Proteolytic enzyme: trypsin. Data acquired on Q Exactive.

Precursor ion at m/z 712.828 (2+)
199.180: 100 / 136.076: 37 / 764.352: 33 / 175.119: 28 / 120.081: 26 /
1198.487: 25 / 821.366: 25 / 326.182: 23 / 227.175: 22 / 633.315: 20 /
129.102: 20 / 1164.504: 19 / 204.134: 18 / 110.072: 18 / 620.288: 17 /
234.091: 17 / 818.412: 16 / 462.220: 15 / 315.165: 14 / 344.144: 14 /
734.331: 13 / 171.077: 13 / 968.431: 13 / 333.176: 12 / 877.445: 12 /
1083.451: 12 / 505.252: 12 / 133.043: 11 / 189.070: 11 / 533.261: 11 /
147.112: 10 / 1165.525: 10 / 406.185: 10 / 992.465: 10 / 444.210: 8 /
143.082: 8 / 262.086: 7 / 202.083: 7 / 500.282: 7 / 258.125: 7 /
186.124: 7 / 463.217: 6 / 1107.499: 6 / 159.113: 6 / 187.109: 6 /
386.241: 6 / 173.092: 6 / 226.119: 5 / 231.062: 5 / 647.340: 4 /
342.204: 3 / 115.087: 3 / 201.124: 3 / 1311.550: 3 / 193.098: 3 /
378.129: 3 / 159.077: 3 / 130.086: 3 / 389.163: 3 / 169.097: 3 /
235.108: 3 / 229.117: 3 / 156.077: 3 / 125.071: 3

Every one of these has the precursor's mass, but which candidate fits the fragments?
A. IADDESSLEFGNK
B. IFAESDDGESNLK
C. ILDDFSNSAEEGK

Candidate C, ILDDFSNSAEEGK. b and y ions that find a matching peak: 4 for A, 4 for B and 13 for C.

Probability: 99%
Fragment annotation:
m/z 120.081: F immonium
m/z 129.102: y1-H2O
m/z 130.086: y1-NH3
m/z 147.112: y1
m/z 159.077: internal SA
m/z 186.124: y2-H2O
m/z 187.109: y2-NH3
m/z 199.180: a2
m/z 201.124: internal LD-CO
m/z 202.083: internal SN
m/z 204.134: y2
m/z 227.175: b2
m/z 229.117: internal LD
m/z 231.062: internal DD
m/z 235.108: internal FS
m/z 315.165: y3-H2O
m/z 333.176: y3
m/z 342.204: b3
m/z 344.144: internal LDD
m/z 378.129: internal DDF
m/z 444.210: y4-H2O
m/z 462.220: y4
m/z 533.261: y5
m/z 620.288: y6
m/z 734.331: y7
m/z 821.366: y8
m/z 968.431: y9
m/z 1083.451: y10
m/z 1198.487: y11